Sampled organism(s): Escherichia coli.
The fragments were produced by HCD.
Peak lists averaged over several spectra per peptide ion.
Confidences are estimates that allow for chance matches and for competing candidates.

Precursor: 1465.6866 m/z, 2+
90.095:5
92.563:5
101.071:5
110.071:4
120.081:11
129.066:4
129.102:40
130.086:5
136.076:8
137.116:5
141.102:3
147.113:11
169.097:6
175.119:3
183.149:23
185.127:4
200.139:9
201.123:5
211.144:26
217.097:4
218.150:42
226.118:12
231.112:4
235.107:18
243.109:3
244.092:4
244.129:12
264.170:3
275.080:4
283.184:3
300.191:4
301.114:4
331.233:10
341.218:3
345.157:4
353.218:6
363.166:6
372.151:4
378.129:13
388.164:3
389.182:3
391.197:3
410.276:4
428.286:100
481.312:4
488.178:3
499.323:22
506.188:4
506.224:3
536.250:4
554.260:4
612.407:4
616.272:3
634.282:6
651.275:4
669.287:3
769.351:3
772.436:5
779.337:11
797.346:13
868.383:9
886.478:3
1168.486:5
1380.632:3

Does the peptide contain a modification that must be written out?
Yes. Modification list: deamidation on N3 and carbamidomethylation on C22.

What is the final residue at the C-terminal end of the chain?
K (lysine).

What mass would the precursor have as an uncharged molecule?
2929.359 Da, the result of (m/z minus 1.00728) times 2.

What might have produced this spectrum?
* GAN[Deamidated]FDKYAGQDIVSNASCTTNC[Carbamidomethyl]LAPLAK [99%]

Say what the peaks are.
101.071 [a2], 120.081 [immonium F], 129.066 [b2], 129.102 [y1-H2O], 130.086 [y1-NH3], 136.076 [immonium Y], 141.102 [internal-AP-CO], 147.113 [y1], 169.097 [internal-AP], 183.149 [internal-PL-CO], 185.127 [internal-LA], 200.139 [y2-H2O], 201.123 [y2-NH3], 211.144 [internal-PL], 218.150 [y2], 235.107 [internal-YA], 244.092 [b3], 244.129 [internal-DK], 275.080 [internal-NC[Carbamidomethyl]], 300.191 [internal-IVS], 301.114 [internal-GQD], 331.233 [y3], 345.157 [internal-C[Carbamidomethyl]LA], 353.218 [internal-APLA], 372.151 [internal-AGQD], 378.129 [internal-N[Deamidated]FD], 388.164 [internal-NC[Carbamidomethyl]L], 391.197 [internal-FDK], 410.276 [y4-H2O], 428.286 [y4], 488.178 [b5-H2O], 499.323 [y5], 506.188 [b5], 506.224 [internal-N[Deamidated]FDK], 554.260 [internal-FDKY], 612.407 [y6], 616.272 [b6-H2O], 634.282 [b6], 769.351 [a7], 772.436 [y7], 779.337 [b7-H2O], 797.346 [b7], 868.383 [b8], 886.478 [y8], 1168.486 [b11], 1380.632 [b13]

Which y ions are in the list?
y1, y2, y3, y4, y5, y6, y7 and y8.

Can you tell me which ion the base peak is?
The ion y4 gives the peak at m/z 428.286; it corresponds to the last 4 residues (PLAK), charge 1+.